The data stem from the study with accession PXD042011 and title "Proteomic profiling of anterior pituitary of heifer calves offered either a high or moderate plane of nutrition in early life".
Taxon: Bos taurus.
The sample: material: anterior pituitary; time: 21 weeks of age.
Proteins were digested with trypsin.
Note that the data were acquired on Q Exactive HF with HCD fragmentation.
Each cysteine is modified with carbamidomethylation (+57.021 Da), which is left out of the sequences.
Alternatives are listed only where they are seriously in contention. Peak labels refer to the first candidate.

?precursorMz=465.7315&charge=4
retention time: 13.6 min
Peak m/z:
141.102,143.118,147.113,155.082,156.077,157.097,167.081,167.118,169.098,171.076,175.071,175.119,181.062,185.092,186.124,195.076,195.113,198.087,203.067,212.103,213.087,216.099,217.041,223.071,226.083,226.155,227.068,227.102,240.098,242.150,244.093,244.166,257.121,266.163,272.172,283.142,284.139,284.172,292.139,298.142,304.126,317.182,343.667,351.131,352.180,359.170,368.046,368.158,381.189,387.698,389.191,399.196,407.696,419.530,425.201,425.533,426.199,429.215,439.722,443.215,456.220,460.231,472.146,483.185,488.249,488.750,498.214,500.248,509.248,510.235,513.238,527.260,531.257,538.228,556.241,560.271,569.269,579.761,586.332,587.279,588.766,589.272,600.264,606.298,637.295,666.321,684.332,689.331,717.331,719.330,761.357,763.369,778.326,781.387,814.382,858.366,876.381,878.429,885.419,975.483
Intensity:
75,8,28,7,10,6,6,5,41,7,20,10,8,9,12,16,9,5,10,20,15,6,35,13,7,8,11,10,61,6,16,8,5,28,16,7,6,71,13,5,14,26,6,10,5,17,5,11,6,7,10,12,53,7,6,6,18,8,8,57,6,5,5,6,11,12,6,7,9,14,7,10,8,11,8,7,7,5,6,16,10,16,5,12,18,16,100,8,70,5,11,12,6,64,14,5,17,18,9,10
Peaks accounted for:
147.113 y1+ +K
284.172 y2+ +H
500.248 y4+ +SE
587.279 y5+ +S
684.332 y6+ +P
781.387 y7+ +P
878.429 y8+ +P
439.722 y8++
975.483 y9+ +P
488.249 y9++
169.098 b2+ +AP
460.231 b5+ +PGH
343.667 b7++ +PE
885.419 b9+ +AQ
443.215 b9++
266.163 y2-H2O+
569.269 y5-H2O+
666.321 y6-H2O+
763.369 y7-H2O+
531.257 b11-H2O++
141.102 a2+
292.139 internal PGH
298.142 internal PEA
389.191 internal PPGH
426.199 internal PEAQ
538.228 internal PSSEH
589.272 internal PGHPEA
488.750 y9++ iso1
First choice: APPGHPEAQPPPPSSEHK, very likely, 95%
PTMs: none
Formula: C82H122N24O26
Calculated monoisotopic mass: 1858.8962 Da
Bonds covered: 11 of 17
Observed mass: 1858.897 Da
Residues whose order the peaks leave open: A1-P2, P3-H5, P6-E7, A8-Q9, S15-E16